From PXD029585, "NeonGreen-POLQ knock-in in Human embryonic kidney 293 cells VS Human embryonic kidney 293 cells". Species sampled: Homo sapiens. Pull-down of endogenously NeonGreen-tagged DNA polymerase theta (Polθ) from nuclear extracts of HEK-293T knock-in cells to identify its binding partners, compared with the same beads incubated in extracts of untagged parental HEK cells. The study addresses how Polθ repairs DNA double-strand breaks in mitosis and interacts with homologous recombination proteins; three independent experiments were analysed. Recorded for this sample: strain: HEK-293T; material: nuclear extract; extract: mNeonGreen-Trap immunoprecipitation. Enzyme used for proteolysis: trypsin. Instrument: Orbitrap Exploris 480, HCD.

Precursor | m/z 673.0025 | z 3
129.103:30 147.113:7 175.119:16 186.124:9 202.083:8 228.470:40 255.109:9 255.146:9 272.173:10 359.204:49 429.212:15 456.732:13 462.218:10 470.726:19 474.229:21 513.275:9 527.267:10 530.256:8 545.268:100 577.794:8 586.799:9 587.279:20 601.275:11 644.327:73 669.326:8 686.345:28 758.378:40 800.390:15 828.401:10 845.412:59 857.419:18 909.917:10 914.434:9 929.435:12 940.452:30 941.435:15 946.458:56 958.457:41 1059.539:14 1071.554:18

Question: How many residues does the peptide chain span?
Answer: 20 residues long.

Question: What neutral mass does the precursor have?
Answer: Evaluating 3 × (m/z − 1.00728) gives 2015.986 Da.

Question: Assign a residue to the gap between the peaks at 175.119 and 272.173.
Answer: The gap equals 97.054 and corresponds to proline (P), which has a residue mass of 97.053.

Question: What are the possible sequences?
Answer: KGTENGVNGTLTSNVADSPR
Confidence: 99%
Competing matches: n/a

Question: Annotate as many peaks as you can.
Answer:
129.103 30 ?
147.113 7 ?
175.119 16 y1
186.124 9 b2
202.083 8 SN internal
228.470 40 ?
255.109 9 ?
255.146 9 y2-NH3
272.173 10 y2
359.204 49 y3
429.212 15 b9++
456.732 13 ?
462.218 10 ?
470.726 19 b10-H2O++
474.229 21 y4
513.275 9 ?
527.267 10 ?
530.256 8 b5
545.268 100 y5
577.794 8 b12-H2O++
586.799 9 b12++
587.279 20 b6
601.275 11 ?
644.327 73 ?
669.326 8 b7-NH3
686.345 28 b7
758.378 40 y7
800.390 15 b8
828.401 10 ?
845.412 59 y8
857.419 18 b9
909.917 10 ?
914.434 9 ?
929.435 12 y9-NH3
940.452 30 b10-H2O
941.435 15 b10-NH3
946.458 56 y9
958.457 41 b10
1059.539 14 y10
1071.554 18 b11

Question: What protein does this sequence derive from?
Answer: Translocating chain-associated membrane protein 1 (TRAM1, Q15629), residues 348 to 367.

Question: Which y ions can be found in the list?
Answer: y1, y2, y3, y4, y5, y7, y8, y9 and y10.

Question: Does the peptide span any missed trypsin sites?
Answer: Total missed: 1 (after K1).